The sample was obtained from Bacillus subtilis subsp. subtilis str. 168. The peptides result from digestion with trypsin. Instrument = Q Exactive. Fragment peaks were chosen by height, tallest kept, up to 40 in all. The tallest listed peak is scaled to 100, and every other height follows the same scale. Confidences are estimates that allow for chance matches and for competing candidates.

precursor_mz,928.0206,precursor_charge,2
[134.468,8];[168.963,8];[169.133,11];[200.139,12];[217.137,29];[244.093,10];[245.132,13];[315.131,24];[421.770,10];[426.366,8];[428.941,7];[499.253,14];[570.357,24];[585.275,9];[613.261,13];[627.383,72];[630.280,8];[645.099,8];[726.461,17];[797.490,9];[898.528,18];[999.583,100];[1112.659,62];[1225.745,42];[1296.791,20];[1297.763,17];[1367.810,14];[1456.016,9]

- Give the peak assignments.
  217.137  a2
244.093  internal NE
245.132  b2
315.131  internal NEA
570.357  y5
613.261  b6-NH3
627.383  y6
630.280  b6
726.461  y7
797.490  y8
898.528  y9
999.583  y10
1112.659  y11
1225.745  y12
1296.791  y13
1367.810  y14

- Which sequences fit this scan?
  LMNEAALITTAVGPNVLK
ID confidence: near certain, 99%